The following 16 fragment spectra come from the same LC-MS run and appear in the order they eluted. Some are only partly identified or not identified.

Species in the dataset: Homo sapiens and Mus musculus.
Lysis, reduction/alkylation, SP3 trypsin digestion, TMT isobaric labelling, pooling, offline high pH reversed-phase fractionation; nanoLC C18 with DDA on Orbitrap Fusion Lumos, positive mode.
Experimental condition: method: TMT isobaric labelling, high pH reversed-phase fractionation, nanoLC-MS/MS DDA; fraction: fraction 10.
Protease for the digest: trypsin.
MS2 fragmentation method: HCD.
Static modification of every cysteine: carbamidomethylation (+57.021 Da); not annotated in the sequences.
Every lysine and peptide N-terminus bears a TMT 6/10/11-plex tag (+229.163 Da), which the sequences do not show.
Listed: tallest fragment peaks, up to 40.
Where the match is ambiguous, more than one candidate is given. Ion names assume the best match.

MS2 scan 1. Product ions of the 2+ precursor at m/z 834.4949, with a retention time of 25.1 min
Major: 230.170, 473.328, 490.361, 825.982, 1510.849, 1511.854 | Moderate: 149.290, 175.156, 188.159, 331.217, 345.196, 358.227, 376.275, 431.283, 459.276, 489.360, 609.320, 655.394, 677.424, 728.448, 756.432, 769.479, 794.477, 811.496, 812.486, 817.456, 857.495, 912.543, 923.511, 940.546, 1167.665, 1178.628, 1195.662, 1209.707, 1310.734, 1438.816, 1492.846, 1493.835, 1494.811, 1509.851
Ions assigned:
| m/z | ion |
|---|---|
| 230.17 | cleaved tag |
| 331.22 | b1+ |
| 376.28 | y1+ |
| 431.28 | a2+ |
| 459.28 | b2+ |
| 473.33 | y2+ |
| 655.39 | b4+ |
| 728.45 | y5+ |
| 794.48 | b5-NH3+ |
| 811.50 | b5+ |
| 825.98 | p-NH3++ |
| 857.50 | y6+ |
| 912.54 | a6+ |
| 923.51 | b6-NH3+ |
| 940.55 | b6+ |
| 1167.67 | a9+ |
| 1178.63 | b9-NH3+ |
| 1195.66 | b9+ |
| 1209.71 | y9+ |
First choice: TQPVREPSAPK (firm, 99%)
PTMs: only the fixed ones | Formula: C68[13C]8H128N18[15N]2O21 | Calculated mass: 1666.9772 Da | Protein: Neural cell adhesion molecule 1 (Ncam1, P13595) | Protein positions: 596-606

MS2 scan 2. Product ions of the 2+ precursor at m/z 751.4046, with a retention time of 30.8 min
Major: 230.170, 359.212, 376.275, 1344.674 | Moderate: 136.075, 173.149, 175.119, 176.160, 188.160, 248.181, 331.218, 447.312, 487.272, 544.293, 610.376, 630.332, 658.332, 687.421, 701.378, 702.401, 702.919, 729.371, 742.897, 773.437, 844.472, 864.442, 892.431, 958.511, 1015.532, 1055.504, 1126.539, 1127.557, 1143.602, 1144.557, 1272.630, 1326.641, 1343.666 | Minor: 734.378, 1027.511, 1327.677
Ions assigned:
| m/z | ion |
|---|---|
| 136.08 | Y immonium |
| 230.17 | cleaved tag |
| 331.22 | a1+ |
| 359.21 | b1+ |
| 376.28 | y1+ |
| 447.31 | y2+ |
| 487.27 | b2+ |
| 544.29 | b3+ |
| 610.38 | y3+ |
| 658.33 | b4+ |
| 701.38 | a5+ |
| 729.37 | b5+ |
| 742.90 | p-NH3++ |
| 773.44 | y4+ |
| 844.47 | y5+ |
| 864.44 | a6+ |
| 892.43 | b6+ |
| 958.51 | y6+ |
| 1015.53 | y7+ |
| 1055.50 | b7+ |
| 1126.54 | b8+ |
| 1143.60 | y8+ |
First choice: EQGNAYYAK (firm, 99%)
PTMs: only the fixed ones | Formula: C62[13C]8H106N14[15N]2O20 | Calculated mass: 1500.7978 Da

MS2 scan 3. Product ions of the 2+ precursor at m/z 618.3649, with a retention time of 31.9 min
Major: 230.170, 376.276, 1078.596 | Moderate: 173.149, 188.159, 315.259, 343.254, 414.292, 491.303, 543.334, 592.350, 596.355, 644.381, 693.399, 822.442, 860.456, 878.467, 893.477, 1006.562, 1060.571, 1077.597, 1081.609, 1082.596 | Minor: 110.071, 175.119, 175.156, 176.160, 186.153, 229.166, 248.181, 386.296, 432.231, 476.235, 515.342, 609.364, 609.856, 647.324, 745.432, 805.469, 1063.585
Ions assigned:
| m/z | ion |
|---|---|
| 230.17 | cleaved tag |
| 315.26 | a1+ |
| 343.25 | b1+ |
| 376.28 | y1+ |
| 386.30 | a2+ |
| 414.29 | b2+ |
| 491.30 | y2+ |
| 515.34 | a3+ |
| 543.33 | b3+ |
| 592.35 | y3+ |
| 609.36 | p-H2O++ |
| 609.86 | p-NH3++ |
| 644.38 | b4+ |
| 693.40 | y4+ |
| 745.43 | b5+ |
| 822.44 | y5+ |
| 860.46 | b6+ |
| 893.48 | y6+ |
First choice: LAETTDK (firm, 99%)
PTMs: only the fixed ones | Formula: C48[13C]8H96N10[15N]2O18 | Calculated mass: 1234.7175 Da

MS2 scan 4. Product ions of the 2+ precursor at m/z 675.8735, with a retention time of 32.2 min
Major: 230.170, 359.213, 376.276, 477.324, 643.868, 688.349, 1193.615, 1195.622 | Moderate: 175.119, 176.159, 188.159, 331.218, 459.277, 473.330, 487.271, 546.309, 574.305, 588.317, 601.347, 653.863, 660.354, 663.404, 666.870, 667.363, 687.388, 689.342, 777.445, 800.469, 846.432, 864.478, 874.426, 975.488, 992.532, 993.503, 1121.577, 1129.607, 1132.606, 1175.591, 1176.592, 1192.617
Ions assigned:
| m/z | ion |
|---|---|
| 230.17 | cleaved tag |
| 331.22 | a1+ |
| 359.21 | b1+ |
| 376.28 | y1+ |
| 459.28 | a2+ |
| 477.32 | y2+ |
| 487.27 | b2+ |
| 546.31 | a3+ |
| 574.31 | b3+ |
| 660.35 | a4+ |
| 663.40 | y3+ |
| 666.87 | p-H2O++ |
| 667.36 | p-NH3++ |
| 688.35 | b4+ |
| 777.45 | y4+ |
| 846.43 | a5+ |
| 864.48 | y5+ |
| 874.43 | b5+ |
| 992.53 | y6+ |
First choice: EQSNWTK (firm, 99%)
PTMs: only the fixed ones | Formula: C54[13C]8H97N13[15N]2O18 | Calculated mass: 1349.7345 Da | Protein: 5'-3' exoribonuclease 1 (Xrn1, P97789) | Protein positions: 766-772

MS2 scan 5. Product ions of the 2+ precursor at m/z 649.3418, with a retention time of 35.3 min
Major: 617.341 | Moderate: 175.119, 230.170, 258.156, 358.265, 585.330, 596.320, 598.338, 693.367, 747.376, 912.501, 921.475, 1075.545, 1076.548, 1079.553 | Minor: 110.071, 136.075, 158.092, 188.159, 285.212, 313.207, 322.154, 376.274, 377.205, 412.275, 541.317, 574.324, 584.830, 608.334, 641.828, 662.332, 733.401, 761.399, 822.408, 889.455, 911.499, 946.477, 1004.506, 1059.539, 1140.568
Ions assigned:
| m/z | ion |
|---|---|
| 136.08 | Y immonium |
| 158.09 | y1-NH3+ |
| 175.12 | y1+ |
| 230.17 | cleaved tag |
| 377.21 | b1+ |
| 412.28 | b2-CH4SO+ |
| 541.32 | b3-CH4SO+ |
| 598.34 | b4-CH4SO+ |
| 617.34 | p-CH4SO++ |
| 662.33 | b4+ |
| 693.37 | y6+ |
| 761.40 | b5-CH4SO+ |
| 822.41 | y7+ |
| 889.46 | b6-CH4SO+ |
| 921.48 | y8+ |
| 946.48 | b7-CH4SO+ |
First choice: M[+15.9949]VEGYQGLR (good, 90%)
PTMs: oxidation on M1 | Formula: C53[13C]4H93N14[15N]O17S | Calculated mass: 1296.6699 Da

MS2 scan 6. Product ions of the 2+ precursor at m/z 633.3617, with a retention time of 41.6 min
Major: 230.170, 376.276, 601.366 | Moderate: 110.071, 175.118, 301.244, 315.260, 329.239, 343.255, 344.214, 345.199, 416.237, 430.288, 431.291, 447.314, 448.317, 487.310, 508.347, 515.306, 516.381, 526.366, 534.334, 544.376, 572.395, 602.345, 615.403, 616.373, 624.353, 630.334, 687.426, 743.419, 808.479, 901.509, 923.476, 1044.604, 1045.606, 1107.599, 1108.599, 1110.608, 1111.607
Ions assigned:
| m/z | ion |
|---|---|
| 230.17 | cleaved tag |
| 345.20 | b1+ |
| 376.28 | y1+ |
| 416.24 | b2+ |
| 487.31 | a3+ |
| 515.31 | b3+ |
| 601.37 | p-CH4SO++ |
| 630.33 | b4+ |
| 687.43 | y4-CH4SO+ |
| 743.42 | b5+ |
First choice: DAVDLM[+15.9949]K (fair, 80%); another sequence or form (speculative, 20%)

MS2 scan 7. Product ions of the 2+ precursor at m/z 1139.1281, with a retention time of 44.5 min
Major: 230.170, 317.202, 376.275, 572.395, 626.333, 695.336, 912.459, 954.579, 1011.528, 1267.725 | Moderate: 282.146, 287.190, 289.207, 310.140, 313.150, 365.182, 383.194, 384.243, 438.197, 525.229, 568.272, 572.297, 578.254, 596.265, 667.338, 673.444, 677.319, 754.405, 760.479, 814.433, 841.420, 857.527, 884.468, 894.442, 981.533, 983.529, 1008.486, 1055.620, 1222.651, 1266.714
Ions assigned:
| m/z | ion |
|---|---|
| 230.17 | cleaved tag |
| 282.15 | int PPS |
| 289.21 | a1+ |
| 310.14 | int PPD |
| 313.15 | int PNT |
| 317.20 | b1+ |
| 376.28 | y1+ |
| 383.19 | int TPPS |
| 438.20 | int PPDQ |
| 525.23 | int PPDQS |
| 572.40 | y3+ |
| 596.27 | int PPDQSA |
| 626.33 | b4+ |
| 673.44 | y4+ |
| 760.48 | y5+ |
| 841.42 | b6+ |
| 857.53 | y6+ |
| 884.47 | a7+ |
| 894.44 | b7-H2O+ |
| 912.46 | b7+ |
| 954.58 | y7+ |
| 983.53 | a8+ |
| 1011.53 | b8+ |
| 1055.62 | y8+ |
| 1266.71 | y10+ |
| 1267.73 | y10+ isotope |
First choice: SPPDQSAVPNTPPSTPVK (firm, 99%)
PTMs: only the fixed ones | Formula: C95[13C]8H167N23[15N]2O32 | Calculated mass: 2276.2418 Da | Protein: Alpha-adducin (Add1, Q9QYC0) | Protein positions: 600-617

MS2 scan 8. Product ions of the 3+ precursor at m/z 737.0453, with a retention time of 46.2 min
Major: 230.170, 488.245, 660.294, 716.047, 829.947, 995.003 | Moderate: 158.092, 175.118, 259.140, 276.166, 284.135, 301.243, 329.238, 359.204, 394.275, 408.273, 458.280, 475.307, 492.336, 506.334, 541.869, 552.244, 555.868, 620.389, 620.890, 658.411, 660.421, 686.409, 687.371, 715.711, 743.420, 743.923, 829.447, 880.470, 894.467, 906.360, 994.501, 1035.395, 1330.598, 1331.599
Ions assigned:
| m/z | ion |
|---|---|
| 158.09 | y1-NH3+ |
| 175.12 | y1+ |
| 230.17 | cleaved tag |
| 259.14 | y2-NH3+ |
| 276.17 | y2+ |
| 301.24 | a1+ |
| 329.24 | b1+ |
| 359.20 | y3-CH4SO+ |
| 408.27 | b3++ |
| 458.28 | b2+ |
| 488.25 | y4-CH4SO+ |
| 506.33 | b5++ |
| 552.24 | y4+ |
| 555.87 | b6++ |
| 620.39 | b7++ |
| 620.89 | b7++ isotope |
| 660.29 | y6-CH4SO+ |
| 715.71 | p-CH4SO+++ |
| 743.42 | b9++ |
| 743.92 | b9++ isotope |
| 829.45 | b11++ |
| 829.95 | b11++ isotope |
| 906.36 | y8-CH4SO+ |
| 1330.60 | y12-CH4SO+ |
| 1331.60 | y12-CH4SO+ isotope |
First choice: VEKPVVEMDGDEM[+15.9949]TR (firm, 98%)
PTMs: oxidation on M13 | Formula: C87[13C]8H159N21[15N]2O32S2 | Calculated mass: 2208.1172 Da | Protein: Isocitrate dehydrogenase [NADP], mitochondrial (Idh2, P54071) | Protein positions: 46-60

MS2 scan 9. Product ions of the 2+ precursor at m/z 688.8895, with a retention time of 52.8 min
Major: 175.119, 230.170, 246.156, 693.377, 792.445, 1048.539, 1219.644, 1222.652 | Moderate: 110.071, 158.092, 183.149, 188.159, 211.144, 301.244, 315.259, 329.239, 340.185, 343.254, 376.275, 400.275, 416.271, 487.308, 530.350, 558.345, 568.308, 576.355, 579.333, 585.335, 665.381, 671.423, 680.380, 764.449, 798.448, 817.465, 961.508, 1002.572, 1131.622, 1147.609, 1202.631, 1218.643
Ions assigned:
| m/z | ion |
|---|---|
| 158.09 | y1-NH3+ |
| 175.12 | y1+ |
| 183.15 | int PL-CO |
| 211.14 | int PL |
| 230.17 | cleaved tag |
| 246.16 | y2+ |
| 301.24 | a1+ |
| 329.24 | b1+ |
| 340.19 | int PLE |
| 416.27 | b2+ |
| 568.31 | y5-NH3+ |
| 579.33 | b3+ |
| 585.34 | y5+ |
| 665.38 | a4+ |
| 680.38 | p-NH3++ |
| 693.38 | b4+ |
| 764.45 | a5+ |
| 792.45 | b5+ |
| 798.45 | y7+ |
| 961.51 | y8+ |
| 1002.57 | b7+ |
| 1048.54 | y9+ |
| 1131.62 | b8+ |
First choice: VSYNVPLEAR (firm, 99%)
PTMs: only the fixed ones | Formula: C59[13C]4H102N15[15N]O18 | Calculated mass: 1375.7663 Da

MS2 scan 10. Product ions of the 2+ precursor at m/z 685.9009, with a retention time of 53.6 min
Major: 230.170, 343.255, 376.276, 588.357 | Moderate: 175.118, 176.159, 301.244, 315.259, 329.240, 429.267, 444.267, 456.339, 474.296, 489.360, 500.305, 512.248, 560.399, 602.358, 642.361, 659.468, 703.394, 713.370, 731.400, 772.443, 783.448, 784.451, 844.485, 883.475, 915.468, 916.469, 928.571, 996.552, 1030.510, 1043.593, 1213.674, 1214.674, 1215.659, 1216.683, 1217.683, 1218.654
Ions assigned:
| m/z | ion |
|---|---|
| 230.17 | cleaved tag |
| 315.26 | a1+ |
| 343.26 | b1+ |
| 376.28 | y1+ |
| 456.34 | b2+ |
| 588.36 | y3+ |
| 703.39 | y4+ |
| 783.45 | b5+ |
| 915.47 | y6+ |
First choice: ILPDDPDK (firm, 98%)
PTMs: only the fixed ones | Formula: C56[13C]8H105N11[15N]2O19 | Calculated mass: 1369.7859 Da
Probably co-isolated: VDGPDVALK (2+, m/z 686.42): b2+ 444.27, y2+ 489.36, y3+ 560.40, y4+ 659.47, b5+ 713.37, b7+ 883.48, y7+ 928.57, y8+ 1043.59

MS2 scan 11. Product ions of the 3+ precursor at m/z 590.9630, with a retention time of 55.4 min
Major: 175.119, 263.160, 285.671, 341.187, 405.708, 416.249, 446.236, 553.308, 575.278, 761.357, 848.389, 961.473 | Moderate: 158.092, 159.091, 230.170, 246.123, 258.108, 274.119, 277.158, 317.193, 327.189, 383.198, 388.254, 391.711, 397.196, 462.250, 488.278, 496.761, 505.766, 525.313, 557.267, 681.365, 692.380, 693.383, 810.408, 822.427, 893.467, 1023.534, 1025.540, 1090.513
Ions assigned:
| m/z | ion |
|---|---|
| 158.09 | y1-NH3+ |
| 159.09 | W immonium |
| 175.12 | y1+ |
| 230.17 | cleaved tag |
| 246.12 | int SW-CO |
| 258.11 | int QE |
| 274.12 | int SW |
| 277.16 | b2++ |
| 317.19 | y3+ |
| 341.19 | b3++ |
| 388.25 | a1+ |
| 397.20 | b4-NH3++ |
| 405.71 | b4++ |
| 416.25 | b1+ |
| 446.24 | y4+ |
| 462.25 | b5++ |
| 496.76 | b6-H2O++ |
| 505.77 | b6++ |
| 525.31 | a2+ |
| 553.31 | b2+ |
| 557.27 | y5-H2O+ |
| 575.28 | y5+ |
| 681.37 | b3+ |
| 761.36 | y6+ |
| 810.41 | b4+ |
| 848.39 | y7+ |
| 961.47 | y8+ |
| 1090.51 | y9+ |
First choice: WHQELSWEEAAR (firm, 99%)
PTMs: only the fixed ones | Formula: C77[13C]4H116N21[15N]O23 | Calculated mass: 1769.8688 Da | Protein: Selenoprotein N (Selenon, D3Z2R5) | Protein positions: 371-382

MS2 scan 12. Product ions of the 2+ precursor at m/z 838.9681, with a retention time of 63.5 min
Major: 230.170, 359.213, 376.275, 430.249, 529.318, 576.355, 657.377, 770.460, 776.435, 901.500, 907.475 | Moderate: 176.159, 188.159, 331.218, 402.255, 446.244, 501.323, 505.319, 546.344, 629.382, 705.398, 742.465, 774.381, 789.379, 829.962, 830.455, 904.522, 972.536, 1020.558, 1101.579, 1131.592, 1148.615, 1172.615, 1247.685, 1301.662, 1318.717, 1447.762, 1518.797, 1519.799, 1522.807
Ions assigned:
| m/z | ion |
|---|---|
| 230.17 | cleaved tag |
| 331.22 | a1+ |
| 359.21 | b1+ |
| 376.28 | y1+ |
| 402.26 | a2+ |
| 430.25 | b2+ |
| 501.32 | a3+ |
| 505.32 | y2+ |
| 529.32 | b3+ |
| 576.36 | y3+ |
| 629.38 | a4+ |
| 657.38 | b4+ |
| 705.40 | y4+ |
| 742.47 | a5+ |
| 770.46 | b5+ |
| 776.44 | y5+ |
| 829.96 | p-H2O++ |
| 830.46 | p-NH3++ |
| 901.50 | b6+ |
| 907.48 | y6+ |
| 972.54 | b7+ |
| 1020.56 | y7+ |
| 1101.58 | b8+ |
| 1131.59 | y8-NH3+ |
| 1148.62 | y8+ |
| 1172.62 | b9+ |
| 1247.69 | y9+ |
| 1301.66 | b10+ |
| 1318.72 | y10+ |
First choice: EAVQLMAEAEK (firm, 99%)
PTMs: only the fixed ones | Formula: C67[13C]8H127N15[15N]2O23S | Calculated mass: 1675.9221 Da

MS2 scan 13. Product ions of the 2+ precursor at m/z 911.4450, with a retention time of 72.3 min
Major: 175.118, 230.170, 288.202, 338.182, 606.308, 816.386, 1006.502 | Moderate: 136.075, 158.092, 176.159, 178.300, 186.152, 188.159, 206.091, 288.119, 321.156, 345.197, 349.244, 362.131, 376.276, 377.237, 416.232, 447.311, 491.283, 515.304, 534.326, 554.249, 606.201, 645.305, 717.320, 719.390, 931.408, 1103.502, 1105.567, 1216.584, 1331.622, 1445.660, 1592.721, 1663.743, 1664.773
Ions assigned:
| m/z | ion |
|---|---|
| 136.08 | Y immonium |
| 158.09 | y1-NH3+ |
| 175.12 | y1+ |
| 230.17 | cleaved tag |
| 288.12 | int TAD |
| 321.16 | y2-NH3+ |
| 338.18 | y2+ |
| 349.24 | a1+ |
| 377.24 | b1+ |
| 491.28 | b2+ |
| 554.25 | y4+ |
| 606.31 | b3+ |
| 717.32 | y5+ |
| 719.39 | b4+ |
| 816.39 | y6+ |
| 931.41 | y7+ |
| 1006.50 | b7+ |
| 1103.50 | y9+ |
| 1105.57 | b8+ |
| 1216.58 | y10+ |
| 1331.62 | y11+ |
| 1445.66 | y12+ |
First choice: FNDITADVYSEYR (firm, 99%)
PTMs: only the fixed ones | Formula: C79[13C]4H121N18[15N]O27 | Calculated mass: 1820.8784 Da

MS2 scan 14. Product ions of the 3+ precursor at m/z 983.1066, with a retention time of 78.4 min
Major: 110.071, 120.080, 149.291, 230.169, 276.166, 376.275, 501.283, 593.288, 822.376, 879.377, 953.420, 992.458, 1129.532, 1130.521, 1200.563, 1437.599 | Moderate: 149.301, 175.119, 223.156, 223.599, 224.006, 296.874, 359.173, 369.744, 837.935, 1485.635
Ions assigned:
| m/z | ion |
|---|---|
| 110.07 | H immonium |
| 120.08 | F immonium |
| 175.12 | y1+ |
| 230.17 | cleaved tag |
| 276.17 | y2+ |
| 501.28 | b3+ |
| 593.29 | y5+ |
| 822.38 | b6+ |
| 879.38 | y8+ |
| 953.42 | b7+ |
| 992.46 | y9+ |
| 1129.53 | y10+ |
| 1200.56 | y11+ |
First choice: VGDSM[+15.9949]SMGNDFDVFAHIGNDTSETR (good, 85%); another sequence or form (speculative, 15%)
PTMs: oxidation on M5 | Formula: C119[13C]4H188N33[15N]O46S2 | Calculated mass: 2946.2963 Da | Protein: Protein-glutamine gamma-glutamyltransferase 2 (Tgm2, P21981) | Protein positions: 479-503

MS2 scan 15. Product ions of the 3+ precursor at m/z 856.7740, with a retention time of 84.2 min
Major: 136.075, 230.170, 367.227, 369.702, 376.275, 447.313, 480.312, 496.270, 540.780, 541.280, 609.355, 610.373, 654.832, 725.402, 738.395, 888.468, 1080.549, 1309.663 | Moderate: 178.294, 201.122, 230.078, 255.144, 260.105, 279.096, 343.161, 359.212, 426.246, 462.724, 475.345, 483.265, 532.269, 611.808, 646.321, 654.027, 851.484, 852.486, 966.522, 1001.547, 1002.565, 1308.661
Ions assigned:
| m/z | ion |
|---|---|
| 136.08 | Y immonium |
| 230.08 | int ND |
| 230.17 | cleaved tag |
| 260.11 | int MQ |
| 279.10 | int YD |
| 343.16 | int LND |
| 367.23 | b1+ |
| 369.70 | b4++ |
| 376.28 | y1+ |
| 426.25 | b5++ |
| 447.31 | y2+ |
| 480.31 | b2+ |
| 483.27 | b6++ |
| 532.27 | b7-NH3++ |
| 540.78 | b7++ |
| 541.28 | b7++ isotope |
| 609.36 | b3+ |
| 610.37 | y3+ |
| 646.32 | b9-NH3++ |
| 654.83 | b9++ |
| 725.40 | y4+ |
| 738.40 | b4+ |
| 851.48 | b5+ |
| 888.47 | y5+ |
| 1001.55 | y6+ |
| 1080.55 | b7+ |
| 1308.66 | b9+ |
First choice: HIEELNDLDMQLYDYAK (firm, 99%)
PTMs: only the fixed ones | Formula: C109[13C]8H180N24[15N]2O36S | Calculated mass: 2567.2983 Da | Protein: Heparan-sulfate 6-O-sulfotransferase 1 (Hs6st1, Q9QYK5) | Protein positions: 336-352

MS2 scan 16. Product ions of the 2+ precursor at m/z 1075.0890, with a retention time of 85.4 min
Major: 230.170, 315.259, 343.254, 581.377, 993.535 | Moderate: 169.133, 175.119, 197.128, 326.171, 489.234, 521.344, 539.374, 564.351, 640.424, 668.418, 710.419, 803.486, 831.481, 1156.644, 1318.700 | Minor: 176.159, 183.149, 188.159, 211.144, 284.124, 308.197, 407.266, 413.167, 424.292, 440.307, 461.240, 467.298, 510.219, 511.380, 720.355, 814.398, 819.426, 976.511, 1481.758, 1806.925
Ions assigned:
| m/z | ion |
|---|---|
| 169.13 | int PV-CO |
| 175.12 | y1+ |
| 183.15 | int PL-CO |
| 197.13 | int PV |
| 211.14 | int PL |
| 230.17 | cleaved tag |
| 284.12 | int PGE |
| 308.20 | int PPI |
| 315.26 | a1+ |
| 326.17 | int PVE |
| 343.25 | b1+ |
| 407.27 | int PPIV |
| 413.17 | int PGEE |
| 440.31 | b2+ |
| 467.30 | y4-NH3+ |
| 489.23 | int PVEY |
| 510.22 | int PGEEP |
| 511.38 | a3+ |
| 539.37 | b3+ |
| 564.35 | y5-NH3+ |
| 581.38 | y5+ |
| 640.42 | a4+ |
| 668.42 | b4+ |
| 710.42 | y6+ |
| 803.49 | a5+ |
| 831.48 | b5+ |
| 976.51 | y9-NH3+ |
| 993.54 | y9+ |
| 1156.64 | b8+ |
| 1318.70 | y12+ |
| 1481.76 | y13+ |
| 1806.93 | y16+ |
First choice: LPVEYPLDPGEEPPIVR (firm, 99%)
PTMs: only the fixed ones | Formula: C97[13C]4H158N21[15N]O29 | Calculated mass: 2148.1670 Da